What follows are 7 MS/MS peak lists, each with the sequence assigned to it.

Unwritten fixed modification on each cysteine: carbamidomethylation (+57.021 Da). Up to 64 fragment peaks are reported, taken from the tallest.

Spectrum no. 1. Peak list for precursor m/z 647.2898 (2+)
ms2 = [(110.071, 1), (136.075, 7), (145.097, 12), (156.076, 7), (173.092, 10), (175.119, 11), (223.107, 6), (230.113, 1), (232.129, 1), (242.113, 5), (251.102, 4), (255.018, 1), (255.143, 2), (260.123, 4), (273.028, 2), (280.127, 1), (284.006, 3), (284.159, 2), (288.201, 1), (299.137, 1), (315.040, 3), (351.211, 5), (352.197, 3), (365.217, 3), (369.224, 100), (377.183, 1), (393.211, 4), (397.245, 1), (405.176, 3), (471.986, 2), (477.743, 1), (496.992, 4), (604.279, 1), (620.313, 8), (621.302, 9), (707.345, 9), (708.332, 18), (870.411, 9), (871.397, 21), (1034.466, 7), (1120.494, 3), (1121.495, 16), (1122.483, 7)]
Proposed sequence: TASYYSPYGQ(+0.98)R, probability 99%
Elemental formula: C58H80N14O20
Bond coverage: 6 of 10
Observed mass: 1292.565 Da
Annotation: 871.397: y7; 708.332: y6; 1121.495: y9; 145.097: a2; 175.119: y1; 173.092: b2; 621.302: y5; 1034.466: y8; 136.075: imm Y; 242.113: b3-H2O; 260.123: b3; 405.176: b4-H2O; 232.129: a3; 604.279: y5-NH3

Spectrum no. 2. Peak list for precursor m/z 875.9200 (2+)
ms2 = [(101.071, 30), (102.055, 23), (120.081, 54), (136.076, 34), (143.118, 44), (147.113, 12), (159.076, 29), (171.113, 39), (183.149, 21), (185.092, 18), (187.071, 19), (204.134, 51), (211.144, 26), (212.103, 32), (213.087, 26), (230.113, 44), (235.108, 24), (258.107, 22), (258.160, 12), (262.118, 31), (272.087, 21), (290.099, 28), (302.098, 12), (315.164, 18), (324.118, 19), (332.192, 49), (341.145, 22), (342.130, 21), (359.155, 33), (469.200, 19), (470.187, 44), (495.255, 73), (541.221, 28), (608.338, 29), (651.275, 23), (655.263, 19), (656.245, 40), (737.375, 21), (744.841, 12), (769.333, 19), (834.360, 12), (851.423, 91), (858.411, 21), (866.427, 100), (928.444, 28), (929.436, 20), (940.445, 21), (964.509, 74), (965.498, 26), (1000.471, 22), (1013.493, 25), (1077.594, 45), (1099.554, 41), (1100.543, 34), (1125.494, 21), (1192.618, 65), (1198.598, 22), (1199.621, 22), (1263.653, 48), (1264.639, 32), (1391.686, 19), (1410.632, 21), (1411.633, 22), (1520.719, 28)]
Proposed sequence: QTEQADLINELYQGK via the M+1 peak, probability 90%
Elemental formula: C75H120N20O28
Bond coverage: 13 of 14
Protein match: Ubiquitin carboxyl-terminal hydrolase 47 (USP47, Q96K76)
Taxon: Homo sapiens
Observed mass: 1749.825 Da (M+1 peak)
Annotation: 866.427: prec-H2O^2; 851.423: y7; 964.509: y8; 495.255: y4; 1192.618: y10; 204.134: y2; 332.192: y3; 1263.653: y11; 1077.594: y9; 470.187: b4-NH3; 230.113: b2; 656.245: b6-NH3; 136.076: imm Y; 359.155: b3; 212.103: b2-H2O; 101.071: a1; 159.076: internal AD-CO; 608.338: y5; 541.221: b5-NH3; 213.087: b2-NH3; 1013.493: b9; 102.055: imm E; 341.145: b3-H2O; 258.107: internal EQ; 737.375: y6; 342.130: b3-NH3; 1125.494: b10-NH3; 187.071: internal AD; 769.333: b7-NH3; 655.263: b6-H2O; 469.200: b4-H2O; 315.164: y3-NH3; 147.113: y1

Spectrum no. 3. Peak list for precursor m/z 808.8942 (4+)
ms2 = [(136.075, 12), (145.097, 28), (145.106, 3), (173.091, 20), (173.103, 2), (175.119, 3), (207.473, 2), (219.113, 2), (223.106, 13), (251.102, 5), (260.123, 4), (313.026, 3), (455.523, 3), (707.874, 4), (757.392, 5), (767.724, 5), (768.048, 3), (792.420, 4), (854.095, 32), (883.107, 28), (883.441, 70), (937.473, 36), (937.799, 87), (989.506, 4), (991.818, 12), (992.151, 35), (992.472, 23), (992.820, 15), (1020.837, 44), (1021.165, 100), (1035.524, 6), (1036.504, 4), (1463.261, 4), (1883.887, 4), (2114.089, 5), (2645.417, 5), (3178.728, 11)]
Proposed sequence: TASYYSPYGQREFVAGFVQFRVFNNER, probability 90%
Elemental formula: C149H210N40O42
Bond coverage: 7 of 26
Protein match: Intelectin-2 (ITLN2, Q8WWU7)
Taxon: Homo sapiens
Observed mass: 3231.548 Da
Annotation: 1021.165: y25^3 iso1; 883.441: y22^3 iso1; 1020.837: y25^3; 937.473: y23^3; 992.151: y24^3 iso1; 854.095: y21^3; 883.107: y22^3; 145.097: a2; 173.091: b2; 136.075: imm Y; 991.818: y24^3; 260.123: b3; 792.420: y13^2; 175.119: y1

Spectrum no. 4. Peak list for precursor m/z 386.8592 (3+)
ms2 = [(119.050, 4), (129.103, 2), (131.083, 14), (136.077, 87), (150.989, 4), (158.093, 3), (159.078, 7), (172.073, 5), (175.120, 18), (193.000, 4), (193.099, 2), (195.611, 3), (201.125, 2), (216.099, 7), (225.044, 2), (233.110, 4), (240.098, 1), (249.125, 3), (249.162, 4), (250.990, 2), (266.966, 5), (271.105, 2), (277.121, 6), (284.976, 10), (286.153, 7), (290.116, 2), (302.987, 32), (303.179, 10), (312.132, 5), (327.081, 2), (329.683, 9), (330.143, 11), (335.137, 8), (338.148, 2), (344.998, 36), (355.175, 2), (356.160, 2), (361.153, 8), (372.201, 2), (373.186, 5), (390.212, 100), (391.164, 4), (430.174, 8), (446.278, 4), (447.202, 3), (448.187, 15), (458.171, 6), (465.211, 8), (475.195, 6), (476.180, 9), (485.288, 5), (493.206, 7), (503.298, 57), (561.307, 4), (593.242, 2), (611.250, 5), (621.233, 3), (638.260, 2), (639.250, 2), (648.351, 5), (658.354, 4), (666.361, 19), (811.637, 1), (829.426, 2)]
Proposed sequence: SANGYYLSQR, probability 99%
Elemental formula: C50H75N15O17
Bond coverage: 7 of 9
Protein match: Fascin-3 (FSCN3, Q9NQT6)
Taxon: Homo sapiens
Observed mass: 1157.556 Da
Annotation: 390.212: y3; 136.077: imm Y; 503.298: y4; 666.361: y5; 175.120: y1; 131.083: a2; 330.143: b4; 303.179: y2; 476.180: b5-NH3; 465.211: a5; 335.137: internal NGY; 286.153: y2-NH3; 159.078: b2; 216.099: internal SQ; 493.206: b5; 475.195: b5-H2O; 485.288: y4-H2O; 648.351: y5-H2O; 312.132: b4-H2O; 172.073: internal NG; 373.186: y3-NH3; 158.093: y1-NH3; 195.611: y3^2; 638.260: b6-H2O; 639.250: b6-NH3; 201.125: internal LS; 372.201: y3-H2O; 829.426: y6

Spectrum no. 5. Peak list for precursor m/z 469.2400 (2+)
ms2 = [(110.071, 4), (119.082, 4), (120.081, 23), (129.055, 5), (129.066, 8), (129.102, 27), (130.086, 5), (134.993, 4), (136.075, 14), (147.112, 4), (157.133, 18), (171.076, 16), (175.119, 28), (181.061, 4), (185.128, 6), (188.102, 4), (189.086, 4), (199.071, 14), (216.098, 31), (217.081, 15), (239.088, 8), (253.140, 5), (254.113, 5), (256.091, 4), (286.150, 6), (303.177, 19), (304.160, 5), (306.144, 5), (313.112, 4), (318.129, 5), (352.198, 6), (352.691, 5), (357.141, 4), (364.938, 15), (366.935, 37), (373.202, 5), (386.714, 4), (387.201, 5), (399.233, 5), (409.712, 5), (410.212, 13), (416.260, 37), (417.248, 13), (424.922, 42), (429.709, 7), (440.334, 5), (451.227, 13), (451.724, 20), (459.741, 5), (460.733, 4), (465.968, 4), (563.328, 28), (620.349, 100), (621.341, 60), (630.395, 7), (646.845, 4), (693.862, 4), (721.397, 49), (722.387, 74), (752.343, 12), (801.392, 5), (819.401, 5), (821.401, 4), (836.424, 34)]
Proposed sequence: TN(+0.98)TGFLQR, probability 99%
Elemental formula: C40H64N12O14
Bond coverage: 7 of 7
Protein match: Intelectin-2 (ITLN2, Q8WWU7)
Taxon: Homo sapiens
Observed mass: 936.465 Da
Annotation: 620.349: y5; 721.397: y6; 416.260: y3; 836.424: y7; 175.119: y1; 563.328: y4; 120.081: imm F; 303.177: y2; 217.081: b2; 199.071: b2-H2O; 286.150: y2-NH3; 352.198: y6-H2O^2; 409.712: y7-H2O^2; 399.233: y3-NH3; 352.691: y6-NH3^2; 318.129: b3; 306.144: internal TGF; 819.401: y7-NH3; 189.086: a2; 357.141: b4-H2O

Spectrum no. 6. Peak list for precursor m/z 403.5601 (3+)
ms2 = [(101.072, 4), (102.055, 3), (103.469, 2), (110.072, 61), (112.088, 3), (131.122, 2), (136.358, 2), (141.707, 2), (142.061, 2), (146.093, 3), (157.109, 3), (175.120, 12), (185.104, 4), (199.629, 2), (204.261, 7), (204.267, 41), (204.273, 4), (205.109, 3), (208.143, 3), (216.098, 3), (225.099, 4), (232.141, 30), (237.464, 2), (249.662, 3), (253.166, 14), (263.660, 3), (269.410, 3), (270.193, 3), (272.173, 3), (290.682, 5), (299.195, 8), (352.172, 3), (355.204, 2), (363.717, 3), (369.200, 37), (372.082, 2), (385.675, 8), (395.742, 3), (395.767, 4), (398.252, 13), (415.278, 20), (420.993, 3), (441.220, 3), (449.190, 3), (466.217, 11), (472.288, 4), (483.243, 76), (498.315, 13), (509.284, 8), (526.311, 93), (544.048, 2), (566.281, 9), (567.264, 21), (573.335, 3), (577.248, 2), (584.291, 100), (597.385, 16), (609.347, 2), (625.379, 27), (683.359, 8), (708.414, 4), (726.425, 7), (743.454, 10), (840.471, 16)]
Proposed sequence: LRQQVTNHGR, probability 99%
Elemental formula: C49H85N21O15
Bond coverage: 8 of 9
Protein match: Zinc finger protein 263 (ZNF263, O14978)
Taxon: Homo sapiens
Observed mass: 1207.658 Da
Annotation: 584.291: y5; 526.311: b4; 483.243: y4; 110.072: imm H; 369.200: y3; 232.141: y2; 625.379: b5; 567.264: y5-NH3; 840.471: b7; 597.385: a5; 253.166: b2-NH3; 498.315: a4; 398.252: b3; 175.120: y1; 466.217: y4-NH3; 566.281: y5-H2O; 683.359: y6; 509.284: b4-NH3; 726.425: b6; 101.072: imm Q; 185.104: y3^2; 708.414: b6-H2O; 157.109: y1-H2O; 270.193: b2; 352.172: y3-NH3; 263.660: b4^2; 216.098: internal TN; 112.088: imm R-NH3; 363.717: b6^2; 199.629: b3^2; 355.204: b6-NH3^2

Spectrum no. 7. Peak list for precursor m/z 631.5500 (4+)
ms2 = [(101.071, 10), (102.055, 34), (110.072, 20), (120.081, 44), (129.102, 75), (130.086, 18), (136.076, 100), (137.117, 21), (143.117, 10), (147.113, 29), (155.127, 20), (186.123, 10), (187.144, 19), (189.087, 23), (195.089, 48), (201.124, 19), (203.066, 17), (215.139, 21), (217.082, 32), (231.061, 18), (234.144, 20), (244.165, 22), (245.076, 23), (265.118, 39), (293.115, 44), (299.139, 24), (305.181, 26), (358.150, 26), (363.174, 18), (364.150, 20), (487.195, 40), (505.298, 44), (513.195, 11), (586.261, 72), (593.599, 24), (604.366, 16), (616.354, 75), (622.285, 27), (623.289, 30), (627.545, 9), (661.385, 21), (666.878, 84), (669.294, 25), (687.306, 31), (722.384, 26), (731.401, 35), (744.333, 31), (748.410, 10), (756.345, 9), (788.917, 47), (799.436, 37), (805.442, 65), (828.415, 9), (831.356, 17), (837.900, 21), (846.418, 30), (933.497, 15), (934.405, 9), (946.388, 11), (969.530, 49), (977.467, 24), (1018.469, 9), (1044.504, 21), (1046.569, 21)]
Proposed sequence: GHYEVTGSDDETGKLQGSGVSLASK via the M+1 peak, probability 90%
Elemental formula: C105H168N30O42
Bond coverage: 21 of 24
Protein match: Neuroblast differentiation-associated protein AHNAK (AHNAK, Q09666)
Taxon: Homo sapiens
Observed mass: 2522.171 Da (M+1 peak)
Annotation: 136.076: imm Y; 666.878: y14^2; 129.102: y1-H2O; 616.354: y13^2; 586.261: b5; 805.442: y9; 195.089: b2; 788.917: y16^2; 505.298: y5; 293.115: internal YE; 487.195: b4; 265.118: internal YE-CO; 731.401: y15^2; 102.055: imm E; 217.082: internal DE-CO; 744.333: b7; 687.306: b6; 846.418: y17^2; 147.113: y1; 358.150: b3; 305.181: y3; 722.384: y15-H2O^2; 669.294: b6-H2O; 245.076: internal DE; 661.385: y7; 837.900: y17-NH3^2; 1046.569: y11; 234.144: y2; 110.072: imm H; 201.124: y4-NH3^2; 231.061: internal DD; 130.086: y1-NH3; 831.356: b8; 203.066: internal SD; 604.366: y6; 933.497: y10; 946.388: b9; 748.410: y8; 186.123: internal GK; 101.071: imm Q

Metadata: Taxonomy: Homo sapiens. Protein digestion was performed with trypsin. Frag. method: HCD.